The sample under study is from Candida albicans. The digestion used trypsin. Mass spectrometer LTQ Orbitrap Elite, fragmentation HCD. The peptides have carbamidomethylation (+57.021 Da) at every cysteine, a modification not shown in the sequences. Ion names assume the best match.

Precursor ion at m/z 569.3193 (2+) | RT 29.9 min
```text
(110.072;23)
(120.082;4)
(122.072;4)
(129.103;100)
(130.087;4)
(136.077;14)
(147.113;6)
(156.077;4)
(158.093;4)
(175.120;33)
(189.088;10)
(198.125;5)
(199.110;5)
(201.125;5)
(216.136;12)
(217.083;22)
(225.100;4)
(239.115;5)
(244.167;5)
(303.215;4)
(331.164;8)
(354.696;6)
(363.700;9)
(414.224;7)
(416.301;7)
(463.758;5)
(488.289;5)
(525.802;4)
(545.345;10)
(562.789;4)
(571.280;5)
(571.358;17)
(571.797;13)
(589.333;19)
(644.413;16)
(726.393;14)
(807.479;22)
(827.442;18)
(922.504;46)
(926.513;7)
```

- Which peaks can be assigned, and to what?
  y1 +R (175.120), y2 +K (303.215), y3 +L (416.301), y4 +E (545.345), y5 +V (644.413), y6 +Y (807.479), y7 +D (922.504), y8(2+) +K (525.802), b2 +SK (216.136), b3 +D (331.164), y1-NH3 (158.093), b2-H2O (198.125), b2-NH3 (199.110), immonium Y (136.077)

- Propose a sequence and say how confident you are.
  SKDYVELKR [very strong, 99%]

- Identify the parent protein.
  Prohibitin (PHB2, Q5AND0), residues 260 to 268.

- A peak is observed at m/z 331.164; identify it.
  The m/z 331.164 peak is b3, meaning the first 3 residues (SKD), charge 1+.

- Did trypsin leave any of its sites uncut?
  After K2 and K8; 2 in total.